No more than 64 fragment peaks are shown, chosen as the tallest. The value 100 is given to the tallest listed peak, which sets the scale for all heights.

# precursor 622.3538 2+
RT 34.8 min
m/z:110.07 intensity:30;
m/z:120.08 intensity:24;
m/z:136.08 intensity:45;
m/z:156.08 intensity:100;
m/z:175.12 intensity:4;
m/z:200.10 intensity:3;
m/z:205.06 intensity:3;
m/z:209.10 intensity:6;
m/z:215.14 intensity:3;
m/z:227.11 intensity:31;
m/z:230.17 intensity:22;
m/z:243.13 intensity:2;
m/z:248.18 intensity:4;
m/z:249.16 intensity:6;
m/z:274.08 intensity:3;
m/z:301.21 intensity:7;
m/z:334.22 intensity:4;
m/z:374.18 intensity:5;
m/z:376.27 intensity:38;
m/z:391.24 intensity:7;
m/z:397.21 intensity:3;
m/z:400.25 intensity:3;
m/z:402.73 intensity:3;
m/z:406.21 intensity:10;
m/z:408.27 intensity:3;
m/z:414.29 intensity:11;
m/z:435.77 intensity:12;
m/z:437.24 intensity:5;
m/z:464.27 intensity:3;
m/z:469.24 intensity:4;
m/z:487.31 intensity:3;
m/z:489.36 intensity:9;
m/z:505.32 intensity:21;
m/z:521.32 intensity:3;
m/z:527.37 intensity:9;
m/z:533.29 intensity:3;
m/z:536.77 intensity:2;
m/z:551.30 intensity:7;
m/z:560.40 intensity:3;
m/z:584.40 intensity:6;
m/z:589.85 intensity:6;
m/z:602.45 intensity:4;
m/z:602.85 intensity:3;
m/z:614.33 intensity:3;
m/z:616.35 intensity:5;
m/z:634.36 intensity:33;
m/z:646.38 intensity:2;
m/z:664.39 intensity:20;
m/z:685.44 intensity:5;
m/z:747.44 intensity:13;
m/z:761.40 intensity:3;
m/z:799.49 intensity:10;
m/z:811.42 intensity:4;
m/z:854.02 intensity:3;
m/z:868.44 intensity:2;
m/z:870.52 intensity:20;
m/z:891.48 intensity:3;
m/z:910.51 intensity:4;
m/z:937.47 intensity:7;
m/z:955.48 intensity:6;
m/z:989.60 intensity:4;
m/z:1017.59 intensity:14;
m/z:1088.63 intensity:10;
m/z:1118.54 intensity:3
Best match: [TMT6plex]-AIIGTNAFAH
Match confidence: near certain, 99%
Elemental formula: C54[13C]4H91N14[15N]O15; Calculated mass: 1242.6924 Da; Matched intensity: 48%; Backbone bonds with an ion: 9 of 9; Species: Oceanidesulfovibrio marinus; Neutral mass: 1242.693 Da
Peak identities:
110.07  imm. H
120.08  imm. F
156.08  y1
209.10  y2-H2O
227.11  y2
230.17  intact tag
301.21  b1
374.18  y3
414.29  b2
527.37  b3
584.40  b4
685.44  b5
799.49  b6
870.52  b7
989.60  a8
1017.59  b8
1088.63  b9

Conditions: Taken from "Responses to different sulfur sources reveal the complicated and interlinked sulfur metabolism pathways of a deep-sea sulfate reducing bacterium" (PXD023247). Sample: Oceanidesulfovibrio marinus. Experimental condition: run type: fraction series; strain: CS1; material: cells. The protease used was trypsin. The spectra come from Q Exactive Plus, and fragmentation was by HCD.